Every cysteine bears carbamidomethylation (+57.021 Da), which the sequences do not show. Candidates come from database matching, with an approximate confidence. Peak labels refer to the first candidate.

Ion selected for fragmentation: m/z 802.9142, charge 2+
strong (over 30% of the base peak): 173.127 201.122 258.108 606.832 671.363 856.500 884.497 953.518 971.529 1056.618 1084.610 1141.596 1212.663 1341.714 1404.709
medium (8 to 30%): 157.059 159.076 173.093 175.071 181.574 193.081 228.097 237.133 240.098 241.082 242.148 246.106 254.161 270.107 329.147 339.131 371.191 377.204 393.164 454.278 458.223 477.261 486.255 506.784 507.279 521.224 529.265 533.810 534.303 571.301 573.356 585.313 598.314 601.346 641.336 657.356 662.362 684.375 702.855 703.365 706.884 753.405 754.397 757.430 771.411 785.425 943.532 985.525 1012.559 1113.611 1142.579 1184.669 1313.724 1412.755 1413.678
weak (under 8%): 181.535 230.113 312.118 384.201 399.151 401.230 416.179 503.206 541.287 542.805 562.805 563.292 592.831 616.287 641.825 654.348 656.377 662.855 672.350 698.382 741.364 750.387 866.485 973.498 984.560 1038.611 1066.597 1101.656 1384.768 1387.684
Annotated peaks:
- y2 +SS, 193.081
- y4 +EA, 393.164
- y5 +Q, 521.224
- y13, 1404.709
- y13++, 702.855
- b2 +SL, 201.122
- b4 +PR, 454.278
- b5 +F, 601.346
- b7 +PS, 785.425
- b8 +V, 884.497
- b9 +S, 971.529
- b10 +L, 1084.610
- b10++, 542.805
- b11 +Q, 1212.663
- b11++, 606.832
- b12 +E, 1341.714
- b12++, 671.363
- b13 +A, 1412.755
- b13++, 706.884
- b14++ +S, 750.387
- y2-H2O, 175.071
- y3-H2O, 246.106
- y5-H2O, 503.206
- y6-H2O, 616.287
- y13-NH3, 1387.684
- b8-H2O, 866.485
- b9-H2O, 953.518
- b9-H2O++, 477.261
- b10-H2O, 1066.597
- b10-H2O++, 533.810
- b10-NH3++, 534.303
- b12-H2O++, 662.362
- b12-NH3++, 662.855
- a2, 173.127
- a7, 757.430
- a8, 856.500
- a9, 943.532
- a10, 1056.618
- a11, 1184.669
- a12, 1313.724
- internal-AS, 159.076
- internal-QE-CO, 230.113
- internal-QE-H2O, 240.098
- internal-LQ, 242.148
- internal-PR, 254.161
- internal-QE, 258.108
- internal-QEA, 329.147
- internal-LQE, 371.191
- internal-PRF, 401.230
- internal-QEAS, 416.179
- internal-SLQE, 458.223
- internal-PRFPS, 585.313
Top candidate: SLPRFPSVSLQEASS
Conf.: almost certain, 99%
Formula: C70H113N19O24
Calculated mass: 1603.8206 Da
Precursor mass error: -4.2 ppm
Explained intensity: 70%
Backbone bonds with an ion: 11 of 14
Order not shown by the fragments: S1-L2, P3-R4, P6-S7

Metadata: The sample analysed here came from Homo sapiens. Data were acquired on peptides that had not been treated with a protease. Note that the data were acquired on Orbitrap Eclipse with HCD fragmentation.